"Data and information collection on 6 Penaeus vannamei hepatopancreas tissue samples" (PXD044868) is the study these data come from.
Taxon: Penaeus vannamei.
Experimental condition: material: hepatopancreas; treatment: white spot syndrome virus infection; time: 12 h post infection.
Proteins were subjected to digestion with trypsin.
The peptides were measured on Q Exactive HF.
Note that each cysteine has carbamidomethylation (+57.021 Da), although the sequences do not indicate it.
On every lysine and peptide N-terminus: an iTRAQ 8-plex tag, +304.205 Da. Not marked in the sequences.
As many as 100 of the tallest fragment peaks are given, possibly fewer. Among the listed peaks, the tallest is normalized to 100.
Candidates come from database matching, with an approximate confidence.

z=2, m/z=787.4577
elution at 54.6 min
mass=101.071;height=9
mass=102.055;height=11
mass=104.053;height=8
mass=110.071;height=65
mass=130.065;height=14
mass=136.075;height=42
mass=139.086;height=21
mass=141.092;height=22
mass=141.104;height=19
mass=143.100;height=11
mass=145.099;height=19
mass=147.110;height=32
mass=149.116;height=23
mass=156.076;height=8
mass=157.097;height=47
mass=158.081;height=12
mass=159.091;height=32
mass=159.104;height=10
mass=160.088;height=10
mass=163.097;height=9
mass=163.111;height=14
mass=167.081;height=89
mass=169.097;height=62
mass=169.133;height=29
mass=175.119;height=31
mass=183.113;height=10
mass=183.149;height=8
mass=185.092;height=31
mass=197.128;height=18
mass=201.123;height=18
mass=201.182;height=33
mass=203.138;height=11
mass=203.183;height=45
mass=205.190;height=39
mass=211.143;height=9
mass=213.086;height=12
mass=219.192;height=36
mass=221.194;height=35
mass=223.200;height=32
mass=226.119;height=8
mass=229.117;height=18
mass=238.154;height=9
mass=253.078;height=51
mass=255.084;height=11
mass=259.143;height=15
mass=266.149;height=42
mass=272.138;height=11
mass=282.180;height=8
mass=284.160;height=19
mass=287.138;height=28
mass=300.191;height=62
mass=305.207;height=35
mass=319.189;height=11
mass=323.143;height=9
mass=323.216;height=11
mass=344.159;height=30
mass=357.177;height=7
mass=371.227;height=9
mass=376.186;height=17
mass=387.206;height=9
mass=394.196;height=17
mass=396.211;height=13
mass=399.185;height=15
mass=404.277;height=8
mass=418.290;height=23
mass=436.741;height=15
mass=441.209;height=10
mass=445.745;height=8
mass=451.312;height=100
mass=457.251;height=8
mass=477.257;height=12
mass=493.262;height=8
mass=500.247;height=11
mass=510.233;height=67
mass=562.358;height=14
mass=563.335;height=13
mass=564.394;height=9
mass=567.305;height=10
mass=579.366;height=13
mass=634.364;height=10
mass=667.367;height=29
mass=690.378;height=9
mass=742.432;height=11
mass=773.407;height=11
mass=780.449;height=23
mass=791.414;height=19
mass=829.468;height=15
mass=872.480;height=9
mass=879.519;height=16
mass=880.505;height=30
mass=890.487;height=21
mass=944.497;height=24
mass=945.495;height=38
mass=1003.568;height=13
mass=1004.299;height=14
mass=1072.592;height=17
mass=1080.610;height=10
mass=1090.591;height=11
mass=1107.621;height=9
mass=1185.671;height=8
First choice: GDVNTVISLAPAL
Conf.: very likely, 90%
Next best: nothing close
PTMs: only the fixed ones | Molecular formula: C63[13C]7H120N17[15N]O22 | Monoisotopic mass: 1572.9030 Da | Error: -1.4 ppm | Share of listed intensity explained: 10% | Cleavage: one end was not made by the enzyme | Residues whose order the peaks leave open: G1-D2, V3-N4, A12-L13
Interpreted peaks: {"203.138": "y(2)", "282.180": "y(3)-18", "300.191": "y(3)", "371.227": "y(4)", "477.257": "b(2)", "690.378": "b(4)", "773.407": "b(5)-18", "791.414": "b(5)", "872.480": "b(6)-18", "890.487": "b(6)", "1003.568": "b(7)", "1072.592": "b(8)-18", "1090.591": "b(8)", "1185.671": "b(9)-18"}